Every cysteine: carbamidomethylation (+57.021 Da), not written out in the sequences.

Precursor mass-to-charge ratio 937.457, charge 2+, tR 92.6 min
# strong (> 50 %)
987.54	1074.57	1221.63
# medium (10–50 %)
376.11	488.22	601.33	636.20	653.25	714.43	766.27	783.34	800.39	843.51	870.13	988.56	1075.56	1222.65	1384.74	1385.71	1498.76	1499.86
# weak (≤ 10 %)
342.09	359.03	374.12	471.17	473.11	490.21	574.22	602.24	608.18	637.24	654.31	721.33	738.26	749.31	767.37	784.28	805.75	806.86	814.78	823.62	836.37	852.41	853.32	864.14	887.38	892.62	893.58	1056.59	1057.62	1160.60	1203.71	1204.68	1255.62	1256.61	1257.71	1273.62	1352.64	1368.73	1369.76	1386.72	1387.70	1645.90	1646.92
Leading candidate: NNFNYFSGSEIINNLK - near certain, 99%
Modified residues: none
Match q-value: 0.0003
Taxon: Mesomycoplasma hyopneumoniae
Precursor neutral mass: 1872.899 Da
Marked peaks:
b3-NH3: 359.03
y3: 374.12
b3: 376.11
y4-NH3: 471.17
b4-NH3: 473.11
y4: 488.22
b4: 490.21
y5: 601.33
y5 isotope: 602.24
b5-NH3: 636.20
b5-NH3 isotope: 637.24
b5: 653.25
b5 isotope: 654.31
y6: 714.43
b6-NH3: 783.34
b6-NH3 isotope: 784.28
b6: 800.39
y14^2+: 823.62
y7: 843.51
b7: 887.38
y9: 987.54
y9 isotope: 988.56
y10-H2O: 1056.59
y10-NH3: 1057.62
y10: 1074.57
y10 isotope: 1075.56
b10: 1160.60
y11-H2O: 1203.71
y11-NH3: 1204.68
y11: 1221.63
y11 isotope: 1222.65
b11-H2O: 1255.62
b11-NH3: 1256.61
b11: 1273.62
b12-H2O: 1368.73
y12: 1384.74
y12 isotope: 1385.71
y13: 1498.76
y13 isotope: 1499.86
y14: 1645.90
y14 isotope: 1646.92

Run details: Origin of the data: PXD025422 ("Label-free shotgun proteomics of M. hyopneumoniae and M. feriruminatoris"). The study covers Mesomycoplasma hyopneumoniae 232 and Mycoplasma feriruminatoris. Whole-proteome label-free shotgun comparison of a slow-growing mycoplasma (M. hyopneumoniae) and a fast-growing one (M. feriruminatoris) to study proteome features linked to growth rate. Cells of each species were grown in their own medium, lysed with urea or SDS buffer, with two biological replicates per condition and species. Sample conditions: strain: 232; material: cells; medium: Hayflick medium without glucose with 0.5% sodium pyruvate; time: 48 h growth. The proteins had been digested by trypsin. MS2 spectra: CID, acquired on LTQ Orbitrap Velos. Expect fragment mass errors of up to 0.5 m/z.